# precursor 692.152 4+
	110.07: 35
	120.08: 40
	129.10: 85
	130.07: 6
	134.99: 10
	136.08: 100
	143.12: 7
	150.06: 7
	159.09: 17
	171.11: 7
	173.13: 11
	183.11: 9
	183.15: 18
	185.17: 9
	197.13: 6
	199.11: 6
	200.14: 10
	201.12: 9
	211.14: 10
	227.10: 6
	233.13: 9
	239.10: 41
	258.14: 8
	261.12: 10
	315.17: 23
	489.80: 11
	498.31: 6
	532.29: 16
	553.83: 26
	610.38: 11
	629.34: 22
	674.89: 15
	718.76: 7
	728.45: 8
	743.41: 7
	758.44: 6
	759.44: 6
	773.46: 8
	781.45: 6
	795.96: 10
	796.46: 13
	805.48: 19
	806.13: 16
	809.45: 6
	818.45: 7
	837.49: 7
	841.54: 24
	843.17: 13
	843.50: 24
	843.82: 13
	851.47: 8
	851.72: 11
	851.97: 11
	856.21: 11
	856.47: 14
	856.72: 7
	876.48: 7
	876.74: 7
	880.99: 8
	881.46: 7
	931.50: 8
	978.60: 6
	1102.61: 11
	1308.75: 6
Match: RIFTPLLHQIELEKPKPIPYIYG (fairly confident, 90%)
Modified residues: none; Taxon: Homo sapiens; Observed mass: 2764.579 Da; Residues the ladder does not order: R1-L6, L12-E13, K14-I18, P19-Y20, Y22-G23
What each peak is: 239.10 (y2), 728.45 (b6), 841.54 (b7), 978.60 (b8), 489.80 (b8^2+), 553.83 (b9^2+), 610.38 (b10^2+), 674.89 (b11^2+), 795.96 (b13^2+), 718.76 (b18^3+), 805.48 (b20^3+), 843.17 (b21^3+), 110.07 (immonium H), 120.08 (immonium F), 136.08 (immonium Y), 796.46 (b13^2+ iso1), 843.50 (b21^3+ iso1)

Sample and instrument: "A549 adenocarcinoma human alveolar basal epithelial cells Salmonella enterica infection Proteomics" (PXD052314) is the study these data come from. Organisms in this study: Escherichia coli and Homo sapiens. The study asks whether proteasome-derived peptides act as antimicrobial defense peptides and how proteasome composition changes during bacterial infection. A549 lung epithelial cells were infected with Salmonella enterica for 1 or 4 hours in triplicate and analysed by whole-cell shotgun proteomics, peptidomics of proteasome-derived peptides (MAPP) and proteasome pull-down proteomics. The sample: strain: A549; material: cells. The peptides went into the measurement without being digested by a protease. Tandem mass spectra were obtained on Orbitrap Exploris 480 by means of HCD fragmentation.